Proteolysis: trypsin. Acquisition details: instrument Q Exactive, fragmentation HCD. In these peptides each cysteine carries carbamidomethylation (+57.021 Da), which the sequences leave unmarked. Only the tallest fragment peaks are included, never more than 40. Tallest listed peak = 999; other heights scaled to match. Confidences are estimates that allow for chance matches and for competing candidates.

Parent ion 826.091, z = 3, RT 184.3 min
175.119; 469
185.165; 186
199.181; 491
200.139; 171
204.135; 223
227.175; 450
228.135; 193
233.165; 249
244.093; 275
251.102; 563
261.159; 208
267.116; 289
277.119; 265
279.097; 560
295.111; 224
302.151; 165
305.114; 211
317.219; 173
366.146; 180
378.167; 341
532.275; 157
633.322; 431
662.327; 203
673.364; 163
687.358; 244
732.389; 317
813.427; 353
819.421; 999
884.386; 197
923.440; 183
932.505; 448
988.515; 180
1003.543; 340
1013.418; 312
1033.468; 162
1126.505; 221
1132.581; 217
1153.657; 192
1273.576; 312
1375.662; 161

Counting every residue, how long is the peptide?
A total of 23 residues.

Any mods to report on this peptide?
Negative.

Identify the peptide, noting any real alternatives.
#1 FLTALAQDGAINEEAISVTELDR	confident, 99%

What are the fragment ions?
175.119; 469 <y(1)+>
185.165; 186 <?>
199.181; 491 <?>
200.139; 171 <?>
204.135; 223 <?>
227.175; 450 <?>
228.135; 193 <?>
233.165; 249 <a(2)+>
244.093; 275 <int DGA>
251.102; 563 <?>
261.159; 208 <b(2)+>
267.116; 289 <?>
277.119; 265 <?>
279.097; 560 <?>
295.111; 224 <?>
302.151; 165 <?>
305.114; 211 <?>
317.219; 173 <?>
366.146; 180 <?>
378.167; 341 <?>
532.275; 157 <y(4)+>
633.322; 431 <y(5)+>
662.327; 203 <?>
673.364; 163 <?>
687.358; 244 <?>
732.389; 317 <y(6)+>
813.427; 353 <?>
819.421; 999 <y(7)+>
884.386; 197 <?>
923.440; 183 <?>
932.505; 448 <y(8)+>
988.515; 180 <b(10)+>
1003.543; 340 <y(9)+>
1013.418; 312 <?>
1033.468; 162 <?>
1126.505; 221 <?>
1132.581; 217 <y(10)+>
1153.657; 192 <?>
1273.576; 312 <?>
1375.662; 161 <y(12)+>

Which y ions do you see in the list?
y1, y4, y5, y6, y7, y8, y9, y10 and y12.

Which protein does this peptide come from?
Programmed cell death 6-interacting protein (PDCD6IP, H0YU13), residues 588 to 610.